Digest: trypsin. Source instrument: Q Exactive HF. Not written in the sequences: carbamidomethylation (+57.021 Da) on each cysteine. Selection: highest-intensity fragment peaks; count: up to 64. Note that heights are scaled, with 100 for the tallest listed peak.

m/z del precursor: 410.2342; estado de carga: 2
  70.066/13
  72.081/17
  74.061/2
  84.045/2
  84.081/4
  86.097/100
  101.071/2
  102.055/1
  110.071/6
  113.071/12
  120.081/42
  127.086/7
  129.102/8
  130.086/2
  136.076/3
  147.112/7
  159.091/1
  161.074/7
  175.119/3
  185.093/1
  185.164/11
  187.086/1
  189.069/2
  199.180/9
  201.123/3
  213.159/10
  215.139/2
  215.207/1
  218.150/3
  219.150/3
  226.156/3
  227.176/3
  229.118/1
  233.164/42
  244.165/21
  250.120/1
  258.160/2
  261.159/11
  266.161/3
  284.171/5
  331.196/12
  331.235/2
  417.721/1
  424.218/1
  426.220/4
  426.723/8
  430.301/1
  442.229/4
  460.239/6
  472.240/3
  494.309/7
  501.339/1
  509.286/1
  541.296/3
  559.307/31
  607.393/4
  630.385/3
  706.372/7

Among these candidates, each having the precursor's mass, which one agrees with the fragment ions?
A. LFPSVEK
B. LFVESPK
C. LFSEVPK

Final answer: B, LFVESPK. How many b and y ions does each candidate match? 4 for A, 7 for B and 5 for C.

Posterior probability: 99%
Matched peaks: immonium P at 70.066 | immonium V at 72.081 | immonium E-H2O at 84.045 | immonium K-NH3 at 84.081 | immonium L/I at 86.097 | immonium E at 102.055 | immonium F at 120.081 | y1-H2O at 129.102 | y1-NH3 at 130.086 | y1 at 147.112 | internal-SP at 185.093 | internal-VE-CO at 201.123 | y2-H2O at 226.156 | internal-VE at 229.118 | a2 at 233.164 | y2 at 244.165 | b2 at 261.159 | y3 at 331.196 | y4-H2O at 442.229 | y4 at 460.239 | y5-H2O at 541.296 | y5 at 559.307 | y6 at 706.372